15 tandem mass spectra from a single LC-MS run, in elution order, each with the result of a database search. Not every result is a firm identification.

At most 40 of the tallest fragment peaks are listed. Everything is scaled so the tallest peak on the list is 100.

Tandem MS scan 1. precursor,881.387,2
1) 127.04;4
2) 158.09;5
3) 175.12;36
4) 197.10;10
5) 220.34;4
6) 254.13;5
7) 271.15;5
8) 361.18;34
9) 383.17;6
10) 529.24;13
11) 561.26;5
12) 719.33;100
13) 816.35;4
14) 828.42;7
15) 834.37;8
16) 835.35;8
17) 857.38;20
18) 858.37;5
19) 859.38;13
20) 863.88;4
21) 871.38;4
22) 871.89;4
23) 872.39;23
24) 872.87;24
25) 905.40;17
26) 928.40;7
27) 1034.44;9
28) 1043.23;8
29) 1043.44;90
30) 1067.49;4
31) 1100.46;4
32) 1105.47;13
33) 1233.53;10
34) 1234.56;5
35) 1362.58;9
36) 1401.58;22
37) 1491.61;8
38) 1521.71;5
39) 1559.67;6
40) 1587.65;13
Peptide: [+57.0215]-GREEQAEADGTAEGER
Match probability: 70%
Lower-ranked matches: other, 30%
Annotation: y1-NH3+ at 158.09, y1+ at 175.12, b2-NH3+ at 254.13, b2+ at 271.15, y3+ at 361.18, b3-NH3+ at 383.17, b4+ at 529.24, y5+ at 561.26, y7+ at 719.33, y8-H2O+ at 816.35, y8+ at 834.37, b7+ at 857.38, p-H2O++ at 872.39, p-NH3++ at 872.87, y9+ at 905.40, b8+ at 928.40, y10+ at 1034.44, b9+ at 1043.44, b10+ at 1100.46, y11+ at 1105.47, y12+ at 1233.53, y13+ at 1362.58, b13+ at 1401.58, y14+ at 1491.61, b15+ at 1587.65

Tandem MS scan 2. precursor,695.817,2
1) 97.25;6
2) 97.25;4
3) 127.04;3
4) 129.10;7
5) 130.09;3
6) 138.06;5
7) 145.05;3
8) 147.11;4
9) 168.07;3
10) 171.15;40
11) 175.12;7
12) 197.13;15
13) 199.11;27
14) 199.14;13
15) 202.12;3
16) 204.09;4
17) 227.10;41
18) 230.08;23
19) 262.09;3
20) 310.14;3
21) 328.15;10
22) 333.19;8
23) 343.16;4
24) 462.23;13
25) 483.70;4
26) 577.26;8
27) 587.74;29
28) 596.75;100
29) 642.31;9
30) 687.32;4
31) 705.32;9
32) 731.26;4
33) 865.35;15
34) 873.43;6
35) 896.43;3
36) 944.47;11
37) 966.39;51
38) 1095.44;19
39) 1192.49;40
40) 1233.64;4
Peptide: VVPETC[+57.0215]QDESAR
Match probability: 99%
Lower-ranked matches: none found
Formula: C55H91N17O23S; Bonds covered: 9 of 11; Protein match: Vitellogenin A (VgA, A0A1L5LBJ0)
Annotation: a2+ at 171.15, y1+ at 175.12, int. VP at 197.13, int. PE-CO at 199.11, b2+ at 199.14, int. PE at 227.10, int. TC[+57.0215] at 262.09, int. PET-H2O at 310.14, int. PET at 328.15, y3+ at 333.19, y4+ at 462.23, y8++ at 483.70, y5+ at 577.26, y10-H2O++ at 587.74, y10++ at 596.75, y6+ at 705.32, y7+ at 865.35, y8+ at 966.39, y9+ at 1095.44, y10+ at 1192.49

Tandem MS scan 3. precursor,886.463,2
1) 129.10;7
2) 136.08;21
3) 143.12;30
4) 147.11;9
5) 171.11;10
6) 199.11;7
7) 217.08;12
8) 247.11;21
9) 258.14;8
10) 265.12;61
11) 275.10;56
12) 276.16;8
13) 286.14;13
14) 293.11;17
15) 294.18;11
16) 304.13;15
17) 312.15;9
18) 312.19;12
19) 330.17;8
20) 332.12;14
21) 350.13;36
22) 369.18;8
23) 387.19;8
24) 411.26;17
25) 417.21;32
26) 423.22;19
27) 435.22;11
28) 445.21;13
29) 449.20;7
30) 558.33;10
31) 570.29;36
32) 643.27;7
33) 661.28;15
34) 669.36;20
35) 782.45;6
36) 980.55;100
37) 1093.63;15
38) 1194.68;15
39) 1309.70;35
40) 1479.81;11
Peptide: EYGIDVIP[+15.9949]SLVFFEK
Match probability: 70%
Lower-ranked matches: other, 30%
Annotation: y1-H2O+ at 129.10, Y immonium at 136.08, int. GI-CO at 143.12, y1+ at 147.11, int. GI at 171.11, y2-H2O+ at 258.14, a2+ at 265.12, b2-H2O+ at 275.10, y2+ at 276.16, int. GID at 286.14, b2+ at 293.11, b3-H2O+ at 332.12, b3+ at 350.13, y3+ at 423.22, b4-H2O+ at 445.21, int. YGID at 449.20, y4+ at 570.29, y5+ at 669.36, y6+ at 782.45, y10+ at 1194.68, y11+ at 1309.70, y13+ at 1479.81

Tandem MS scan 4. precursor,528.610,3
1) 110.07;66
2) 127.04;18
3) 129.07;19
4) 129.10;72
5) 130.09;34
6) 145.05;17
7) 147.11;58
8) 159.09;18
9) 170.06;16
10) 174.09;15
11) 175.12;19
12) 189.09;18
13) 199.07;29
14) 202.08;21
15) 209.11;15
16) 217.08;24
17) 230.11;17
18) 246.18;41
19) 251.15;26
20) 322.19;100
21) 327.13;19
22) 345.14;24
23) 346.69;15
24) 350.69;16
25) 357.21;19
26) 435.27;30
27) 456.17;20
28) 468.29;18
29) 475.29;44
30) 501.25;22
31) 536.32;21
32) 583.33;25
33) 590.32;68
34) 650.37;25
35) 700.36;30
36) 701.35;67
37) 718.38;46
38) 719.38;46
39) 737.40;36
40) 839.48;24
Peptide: LAHLTNSEQN[+0.9840]TQVK
Match probability: 98%
Lower-ranked matches: none found
Formula: C66H110N20O25; Bonds covered: 10 of 13; Protein match: Vitellogenin A (VgA, A0A1L5LBJ0)
Annotation: H immonium at 110.07, y1-H2O+ at 129.10, y1-NH3+ at 130.09, y1+ at 147.11, int. NS-CO at 174.09, int. SE-CO at 189.09, int. SE-H2O at 199.07, int. NS at 202.08, int. AH at 209.11, int. SE at 217.08, int. TQ at 230.11, y2+ at 246.18, int. HL at 251.15, b3+ at 322.19, int. SEQ-H2O at 327.13, int. SEQ at 345.14, y6-H2O++ at 350.69, y3-NH3+ at 357.21, b4+ at 435.27, y4+ at 475.29, b5+ at 536.32, y5+ at 590.32, b6+ at 650.37, y6-H2O+ at 700.36, y6-NH3+ at 701.35, y6+ at 718.38, b7-H2O+ at 719.38, b7+ at 737.40

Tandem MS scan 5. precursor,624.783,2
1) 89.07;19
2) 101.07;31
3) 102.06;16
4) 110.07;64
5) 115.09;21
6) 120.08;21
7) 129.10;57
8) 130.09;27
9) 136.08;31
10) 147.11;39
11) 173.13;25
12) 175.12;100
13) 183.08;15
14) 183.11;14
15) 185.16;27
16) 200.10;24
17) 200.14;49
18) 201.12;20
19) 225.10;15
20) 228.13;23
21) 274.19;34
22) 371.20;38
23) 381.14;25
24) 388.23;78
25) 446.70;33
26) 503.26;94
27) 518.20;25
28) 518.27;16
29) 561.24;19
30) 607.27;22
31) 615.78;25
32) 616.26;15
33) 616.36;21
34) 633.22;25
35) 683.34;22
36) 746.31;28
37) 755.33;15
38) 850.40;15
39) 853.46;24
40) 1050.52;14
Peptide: NLEHDLDNVR with an aluminium ion in place of three protons (+23.958 Da); the site is not settled
Match probability: 90%
Lower-ranked matches: none found
Protein match: Myosin heavy chain isoform L (Mhc, A0A1B1NJ80)
Annotation: E immonium at 102.06, H immonium at 110.07, y1+ at 175.12, a2+ at 200.14, b2+ at 228.13, y2+ at 274.19, y3-NH3+ at 371.20, y3+ at 388.23, y7++ at 446.70, y4+ at 503.26, p-H2O++ at 615.78, b5+ at 633.22, b6+ at 746.31, y6+ at 755.33

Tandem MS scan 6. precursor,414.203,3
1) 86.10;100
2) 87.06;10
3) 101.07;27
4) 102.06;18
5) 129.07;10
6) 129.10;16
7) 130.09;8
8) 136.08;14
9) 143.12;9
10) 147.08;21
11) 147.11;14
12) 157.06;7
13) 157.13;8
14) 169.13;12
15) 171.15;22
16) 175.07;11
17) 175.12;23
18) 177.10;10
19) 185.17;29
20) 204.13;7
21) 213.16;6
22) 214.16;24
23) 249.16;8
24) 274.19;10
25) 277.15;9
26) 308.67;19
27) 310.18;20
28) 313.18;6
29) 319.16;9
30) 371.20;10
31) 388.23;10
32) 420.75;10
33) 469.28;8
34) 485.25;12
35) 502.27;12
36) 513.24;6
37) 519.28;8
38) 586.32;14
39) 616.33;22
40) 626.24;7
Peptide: SSAINELNNVR plus an aluminium ion in place of three protons (+23.958 Da), site not determined
Match probability: 90%
Lower-ranked matches: none found
Protein match: Myosin heavy chain isoform B (Mhc, A0A1B1NJ74)
Annotation: L/I immonium at 86.10, N immonium at 87.06, a2+ at 147.08, b2-H2O+ at 157.06, b2+ at 175.07, y1+ at 175.12, y2+ at 274.19, y3-NH3+ at 371.20, y3+ at 388.23, y4-NH3+ at 485.25, y4+ at 502.27, b6+ at 626.24

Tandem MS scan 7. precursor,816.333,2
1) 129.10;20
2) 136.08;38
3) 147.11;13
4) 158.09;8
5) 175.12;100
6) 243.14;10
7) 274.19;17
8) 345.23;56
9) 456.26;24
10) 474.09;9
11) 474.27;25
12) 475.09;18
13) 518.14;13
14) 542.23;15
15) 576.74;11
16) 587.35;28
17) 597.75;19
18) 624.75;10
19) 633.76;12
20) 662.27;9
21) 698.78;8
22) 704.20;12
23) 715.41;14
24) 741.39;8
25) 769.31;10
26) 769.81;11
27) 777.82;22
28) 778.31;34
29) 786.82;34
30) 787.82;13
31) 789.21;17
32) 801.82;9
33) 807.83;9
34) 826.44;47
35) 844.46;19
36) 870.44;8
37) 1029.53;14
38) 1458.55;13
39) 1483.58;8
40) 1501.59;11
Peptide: GAYEEGQEQLEAVR with an iron(III) ion in place of three protons (+52.911 Da) (unlocalised)
Match probability: 90%
Lower-ranked matches: none found
Annotation: Y immonium at 136.08, y1-NH3+ at 158.09, y1+ at 175.12, int. LE at 243.14, y2+ at 274.19, y3+ at 345.23, y4-H2O+ at 456.26, b4+ at 474.09, y4+ at 474.27, y5+ at 587.35, y6+ at 715.41, y13++ at 787.82, y7-H2O+ at 826.44, y7+ at 844.46, y9+ at 1029.53

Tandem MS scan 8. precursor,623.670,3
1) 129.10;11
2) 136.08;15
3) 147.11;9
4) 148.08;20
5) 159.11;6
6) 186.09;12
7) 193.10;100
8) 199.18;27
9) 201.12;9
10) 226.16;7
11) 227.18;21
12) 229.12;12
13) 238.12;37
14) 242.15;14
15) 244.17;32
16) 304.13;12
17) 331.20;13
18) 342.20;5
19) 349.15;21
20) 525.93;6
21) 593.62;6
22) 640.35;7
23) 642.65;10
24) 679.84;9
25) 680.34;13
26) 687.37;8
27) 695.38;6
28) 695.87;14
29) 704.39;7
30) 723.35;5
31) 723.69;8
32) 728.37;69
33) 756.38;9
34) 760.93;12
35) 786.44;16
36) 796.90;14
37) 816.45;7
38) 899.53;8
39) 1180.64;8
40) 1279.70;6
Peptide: [+57.0215]-YQIQVGSHIVEQVSPK
Match probability: 70%
Lower-ranked matches: other, 30%
Annotation: y1-H2O+ at 129.10, Y immonium at 136.08, y1+ at 147.11, a1+ at 193.10, int. VE-CO at 201.12, y2-H2O+ at 226.16, int. VE at 229.12, int. QI at 242.15, y2+ at 244.17, y3+ at 331.20, int. IVE at 342.20, b2+ at 349.15, y12++ at 640.35, y6+ at 687.37, y13-H2O++ at 695.38, y13-NH3++ at 695.87, y13++ at 704.39, b6-H2O+ at 728.37, y14++ at 760.93, y7+ at 786.44, y15-NH3++ at 816.45, y8+ at 899.53, y11+ at 1180.64, y12+ at 1279.70

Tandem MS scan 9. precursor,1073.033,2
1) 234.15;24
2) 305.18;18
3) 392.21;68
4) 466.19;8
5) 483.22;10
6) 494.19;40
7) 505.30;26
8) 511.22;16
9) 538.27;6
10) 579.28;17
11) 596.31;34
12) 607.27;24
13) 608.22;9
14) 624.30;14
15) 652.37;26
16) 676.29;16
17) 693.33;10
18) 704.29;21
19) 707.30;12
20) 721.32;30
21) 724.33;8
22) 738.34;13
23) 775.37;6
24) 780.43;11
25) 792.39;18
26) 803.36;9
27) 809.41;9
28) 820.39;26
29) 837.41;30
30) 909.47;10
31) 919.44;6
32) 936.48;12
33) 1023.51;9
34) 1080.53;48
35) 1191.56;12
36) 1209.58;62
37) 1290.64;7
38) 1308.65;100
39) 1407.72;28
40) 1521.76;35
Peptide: LGED[-18.0106]NINVVEGNEQFISASK
Match probability: 65%
Lower-ranked matches: LGE[-18.0106]DNINVVEGNEQFISASK, 20%; other, 15%
Protein match: Serine protease 1 (PRSS1, P00760)
Annotation (first sequence): y2+ at 234.15, y3+ at 305.18, y4+ at 392.21, a5+ at 483.22, b5-NH3+ at 494.19, y5+ at 505.30, b5+ at 511.22, a6+ at 596.31, b6-NH3+ at 607.27, b6+ at 624.30, y6+ at 652.37, b7-NH3+ at 721.32, b7+ at 738.34, y7+ at 780.43, y15-NH3++ at 809.41, b8-NH3+ at 820.39, b8+ at 837.41, y8+ at 909.47, b9+ at 936.48, y9+ at 1023.51, y10+ at 1080.53, y11-H2O+ at 1191.56, y11+ at 1209.58, y12-H2O+ at 1290.64, y12+ at 1308.65, y13+ at 1407.72, y14+ at 1521.76

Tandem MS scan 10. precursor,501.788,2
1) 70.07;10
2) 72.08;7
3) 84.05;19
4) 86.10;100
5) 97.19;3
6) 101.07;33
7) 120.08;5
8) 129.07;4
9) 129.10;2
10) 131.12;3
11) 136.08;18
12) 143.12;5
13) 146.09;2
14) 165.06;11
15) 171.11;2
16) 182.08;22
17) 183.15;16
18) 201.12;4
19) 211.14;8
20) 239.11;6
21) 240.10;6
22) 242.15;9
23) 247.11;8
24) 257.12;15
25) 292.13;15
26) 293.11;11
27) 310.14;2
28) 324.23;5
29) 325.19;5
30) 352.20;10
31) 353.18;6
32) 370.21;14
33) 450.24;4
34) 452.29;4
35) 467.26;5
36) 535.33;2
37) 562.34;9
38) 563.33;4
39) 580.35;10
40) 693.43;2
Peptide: QQIPILQY
Match probability: 99%
Lower-ranked matches: none found
Formula: C47H75N11O13; Bonds covered: 6 of 7; Protein match: Endocuticle structural glycoprotein Abd-2 (Abd-2, A0A222NTA3)
Annotation: P immonium at 70.07, Q-NH3 immonium at 84.05, L/I immonium at 86.10, a1+ at 101.07, Y immonium at 136.08, y1+ at 182.08, int. IP-CO at 183.15, int. IP at 211.14, b2-H2O+ at 239.11, b2-NH3+ at 240.10, int. QI at 242.15, b2+ at 257.12, y2-H2O+ at 292.13, y2-NH3+ at 293.11, y2+ at 310.14, int. IPI at 324.23, b3-H2O+ at 352.20, b3-NH3+ at 353.18, b3+ at 370.21, b4-NH3+ at 450.24, int. QIPI at 452.29, b4+ at 467.26, b5-H2O+ at 562.34, b5+ at 580.35, b6+ at 693.43

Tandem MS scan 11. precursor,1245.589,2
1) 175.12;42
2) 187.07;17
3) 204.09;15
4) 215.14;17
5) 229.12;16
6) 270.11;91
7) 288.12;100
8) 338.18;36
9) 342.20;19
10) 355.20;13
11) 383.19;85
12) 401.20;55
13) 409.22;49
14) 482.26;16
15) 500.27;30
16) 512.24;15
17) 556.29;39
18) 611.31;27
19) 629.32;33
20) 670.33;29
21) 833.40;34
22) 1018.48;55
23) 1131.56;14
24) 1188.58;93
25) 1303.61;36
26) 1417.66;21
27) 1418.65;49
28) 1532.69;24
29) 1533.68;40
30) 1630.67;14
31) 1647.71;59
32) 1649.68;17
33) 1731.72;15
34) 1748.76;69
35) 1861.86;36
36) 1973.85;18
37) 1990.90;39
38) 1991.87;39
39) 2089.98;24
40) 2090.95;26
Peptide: DATIVELTNDN[+0.9840]DGLGQYNFAYR
Match probability: 65%
Lower-ranked matches: DATIVELTN[+0.9840]DNDGLGQYNFAYR, 35%
Annotation (first sequence): y1+ at 175.12, b2+ at 187.07, int. TI at 215.14, int. VE at 229.12, b3-H2O+ at 270.11, b3+ at 288.12, y2+ at 338.18, int. IVE at 342.20, b4-H2O+ at 383.19, b4+ at 401.20, y3+ at 409.22, b5-H2O+ at 482.26, b5+ at 500.27, y4+ at 556.29, b6-H2O+ at 611.31, b6+ at 629.32, y5+ at 670.33, y6+ at 833.40, y8+ at 1018.48, y9+ at 1131.56, y10+ at 1188.58, y11+ at 1303.61, y12+ at 1418.65, y13+ at 1533.68, y14-NH3+ at 1630.67, y14+ at 1647.71, y15-NH3+ at 1731.72, y15+ at 1748.76, y16+ at 1861.86, y17-NH3+ at 1973.85, y17+ at 1990.90

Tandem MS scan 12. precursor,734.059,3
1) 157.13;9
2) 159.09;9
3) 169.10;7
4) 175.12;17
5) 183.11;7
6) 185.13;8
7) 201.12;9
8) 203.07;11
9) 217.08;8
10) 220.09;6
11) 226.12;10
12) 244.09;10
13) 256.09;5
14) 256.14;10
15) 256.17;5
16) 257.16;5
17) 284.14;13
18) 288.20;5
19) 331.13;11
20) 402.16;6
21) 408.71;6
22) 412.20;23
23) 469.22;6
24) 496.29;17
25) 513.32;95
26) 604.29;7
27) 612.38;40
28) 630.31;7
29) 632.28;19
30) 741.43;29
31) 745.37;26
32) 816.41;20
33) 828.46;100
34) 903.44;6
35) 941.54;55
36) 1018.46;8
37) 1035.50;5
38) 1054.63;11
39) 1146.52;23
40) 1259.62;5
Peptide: PWQGYLASDQLLSEVPQLR
Match probability: 99%
Lower-ranked matches: none found
Formula: C100H154N26O30; Bonds covered: 16 of 18; Protein match: Transferrin (Tsf, A0A2Z6FI57)
Annotation: int. LA-CO at 157.13, W immonium at 159.09, y1+ at 175.12, int. LS-H2O at 183.11, int. LA at 185.13, int. LS at 201.12, int. SD at 203.07, int. SE at 217.08, int. PQ at 226.12, int. DQ at 244.09, a2+ at 256.14, y4++ at 257.16, b2+ at 284.14, y2+ at 288.20, int. SDQ at 331.13, int. ASDQ at 402.16, b3+ at 412.20, b4+ at 469.22, y4-NH3+ at 496.29, y4+ at 513.32, a5+ at 604.29, y5+ at 612.38, b5+ at 632.28, y6+ at 741.43, b6+ at 745.37, b7+ at 816.41, y7+ at 828.46, b8+ at 903.44, y8+ at 941.54, b9+ at 1018.46, y9+ at 1054.63, b10+ at 1146.52, b11+ at 1259.62

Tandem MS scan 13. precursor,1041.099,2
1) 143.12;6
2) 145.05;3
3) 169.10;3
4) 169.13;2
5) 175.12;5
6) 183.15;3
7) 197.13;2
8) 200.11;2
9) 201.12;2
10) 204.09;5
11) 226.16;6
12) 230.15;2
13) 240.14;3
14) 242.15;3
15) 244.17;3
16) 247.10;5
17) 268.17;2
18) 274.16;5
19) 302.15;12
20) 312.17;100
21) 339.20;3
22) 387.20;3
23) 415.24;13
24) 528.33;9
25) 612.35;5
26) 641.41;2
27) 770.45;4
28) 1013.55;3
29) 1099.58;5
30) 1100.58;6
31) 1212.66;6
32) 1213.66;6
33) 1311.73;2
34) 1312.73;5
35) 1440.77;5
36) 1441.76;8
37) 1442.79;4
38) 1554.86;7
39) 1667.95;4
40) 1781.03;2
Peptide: [+57.0215]-LMLLLEVISGETLPKPDR
Match probability: 70%
Lower-ranked matches: other, 30%
Annotation: a1+ at 143.12, y1+ at 175.12, a2+ at 274.16, b2+ at 302.15, y3+ at 387.20, b3+ at 415.24, b4+ at 528.33, y5+ at 612.35, b5+ at 641.41, b6+ at 770.45, y10+ at 1099.58, y10+ isotope at 1100.58, y11+ at 1212.66, y11+ isotope at 1213.66, y12+ at 1311.73, y13+ at 1440.77

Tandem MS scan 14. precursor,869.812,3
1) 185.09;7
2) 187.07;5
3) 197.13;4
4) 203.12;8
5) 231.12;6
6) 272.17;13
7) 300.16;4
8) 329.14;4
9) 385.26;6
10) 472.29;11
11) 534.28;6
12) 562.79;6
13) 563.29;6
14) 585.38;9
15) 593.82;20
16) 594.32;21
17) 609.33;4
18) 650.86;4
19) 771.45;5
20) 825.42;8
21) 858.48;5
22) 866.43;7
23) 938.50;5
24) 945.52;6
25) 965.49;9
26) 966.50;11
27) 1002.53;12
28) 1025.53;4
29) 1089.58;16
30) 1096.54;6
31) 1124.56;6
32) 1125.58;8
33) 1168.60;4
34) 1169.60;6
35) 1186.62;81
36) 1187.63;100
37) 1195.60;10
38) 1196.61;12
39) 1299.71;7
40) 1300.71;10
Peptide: VMVD[-18.0106]GVELLEGAILPSGSSWLSLPR
Match probability: 65%
Lower-ranked matches: VMVDGVE[-18.0106]LLEGAILPSGSSWLSLPR, 15%; other, 20%
Annotation (first sequence): int. PS at 185.09, int. EG at 187.07, a2+ at 203.12, b2+ at 231.12, y2+ at 272.17, int. LEG at 300.16, int. PSGS at 329.14, y3+ at 385.26, y4+ at 472.29, y5+ at 585.38, y11++ at 593.82, y11++ isotope at 594.32, y6+ at 771.45, b8+ at 825.42, y7+ at 858.48, b9+ at 938.50, y8+ at 945.52, y9+ at 1002.53, y10+ at 1089.58, b11+ at 1124.56, y11-H2O+ at 1168.60, y11-NH3+ at 1169.60, y11+ at 1186.62, y11+ isotope at 1187.63, b12+ at 1195.60, b12+ isotope at 1196.61, y12+ at 1299.71, y12+ isotope at 1300.71

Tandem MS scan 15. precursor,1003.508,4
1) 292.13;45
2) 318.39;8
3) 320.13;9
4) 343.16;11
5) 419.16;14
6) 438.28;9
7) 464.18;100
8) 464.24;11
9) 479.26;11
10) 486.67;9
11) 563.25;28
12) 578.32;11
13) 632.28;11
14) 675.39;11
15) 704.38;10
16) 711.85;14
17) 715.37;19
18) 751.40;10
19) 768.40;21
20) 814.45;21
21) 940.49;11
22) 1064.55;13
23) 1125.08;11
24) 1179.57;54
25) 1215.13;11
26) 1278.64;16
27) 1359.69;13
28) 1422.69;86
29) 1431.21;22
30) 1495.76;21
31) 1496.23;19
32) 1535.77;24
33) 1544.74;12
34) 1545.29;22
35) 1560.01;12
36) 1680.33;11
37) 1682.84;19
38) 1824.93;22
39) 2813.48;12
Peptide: [+57.0215]-SFGDVSSSVVEDFGLAYKQLAAFIGSVDSYVHSSASVK
Match probability: 40%
Lower-ranked matches: other, 60%
Annotation: b2+ at 292.13, b4+ at 464.18, b5+ at 563.25, y6+ at 578.32, b6-H2O+ at 632.28, y14++ at 711.85, y7+ at 715.37, y15++ at 768.40, y8+ at 814.45, y10+ at 1064.55, y11+ at 1179.57, y12+ at 1278.64, y14+ at 1422.69, y15+ at 1535.77, y16+ at 1682.84, y18+ at 1824.93

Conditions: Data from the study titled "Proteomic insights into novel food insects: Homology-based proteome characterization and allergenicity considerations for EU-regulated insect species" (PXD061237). Six edible insect species were profiled by nanoflow LC-MS/MS to build homology-based protein databases and detect allergens. The design compares species rather than treatments. Sample details: material: dried whole insect powder. The sample was digested using trypsin. Tandem mass spectra were obtained on Q Exactive HF.